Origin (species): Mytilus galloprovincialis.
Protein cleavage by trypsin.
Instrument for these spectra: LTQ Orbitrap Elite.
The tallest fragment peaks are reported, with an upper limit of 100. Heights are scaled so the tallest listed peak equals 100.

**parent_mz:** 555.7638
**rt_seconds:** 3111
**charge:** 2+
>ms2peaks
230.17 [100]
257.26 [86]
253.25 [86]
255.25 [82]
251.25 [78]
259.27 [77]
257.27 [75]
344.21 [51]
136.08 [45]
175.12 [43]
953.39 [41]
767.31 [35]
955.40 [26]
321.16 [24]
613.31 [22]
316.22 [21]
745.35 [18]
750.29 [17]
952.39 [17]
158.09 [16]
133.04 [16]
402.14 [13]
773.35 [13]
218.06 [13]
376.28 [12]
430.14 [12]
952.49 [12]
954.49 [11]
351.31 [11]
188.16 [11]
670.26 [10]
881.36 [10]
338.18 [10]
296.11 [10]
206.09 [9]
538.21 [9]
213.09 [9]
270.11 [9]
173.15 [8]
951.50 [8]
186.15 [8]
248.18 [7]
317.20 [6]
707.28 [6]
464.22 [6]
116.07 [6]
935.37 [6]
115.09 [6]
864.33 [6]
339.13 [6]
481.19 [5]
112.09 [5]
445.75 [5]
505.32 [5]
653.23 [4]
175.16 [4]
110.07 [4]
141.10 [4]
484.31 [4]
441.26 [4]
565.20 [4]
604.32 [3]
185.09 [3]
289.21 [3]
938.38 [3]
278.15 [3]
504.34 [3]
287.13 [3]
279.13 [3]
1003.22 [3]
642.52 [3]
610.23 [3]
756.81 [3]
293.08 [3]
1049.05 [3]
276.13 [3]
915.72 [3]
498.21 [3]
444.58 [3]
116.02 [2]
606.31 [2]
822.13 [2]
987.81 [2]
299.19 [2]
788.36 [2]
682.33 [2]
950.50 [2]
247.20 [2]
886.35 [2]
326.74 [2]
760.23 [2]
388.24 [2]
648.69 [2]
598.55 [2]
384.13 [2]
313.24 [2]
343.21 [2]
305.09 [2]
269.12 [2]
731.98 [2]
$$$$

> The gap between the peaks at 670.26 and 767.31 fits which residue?
Taking the difference yields 97.05, in agreement with proline (P), residue mass 97.05.

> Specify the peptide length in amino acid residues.
Length: 7 residues.

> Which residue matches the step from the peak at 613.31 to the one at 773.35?
The gap comes to 160.04. The residue that fits is cysteine (C) with carbamidomethylation, residue mass 160.03.

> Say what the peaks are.
y1 175.12
y2 338.18
y3 498.21
y5 670.26
y6 767.31
b1 344.21
b2 441.26
b4 613.31
b5 773.35
y1-NH3 158.09
y2-NH3 321.16
y3-NH3 481.19
y4-NH3 538.21
y5-NH3 653.23
y6-NH3 750.29
a1 316.22
a5 745.35
internal-PDG 270.11
internal-PDGC(cam) 430.14
imm R-NH3 112.09
imm C(cam) 133.04
imm Y 136.08
tag ion 230.17

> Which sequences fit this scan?
(tmt)-NPDGC(cam)YR [0.90]

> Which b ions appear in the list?
b1, b2, b4 and b5.

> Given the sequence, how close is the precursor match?
The expected m/z is 555.7636, making the error +0.3 ppm.

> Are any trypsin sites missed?
No, none.

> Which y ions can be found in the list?
y1, y2, y3, y5 and y6.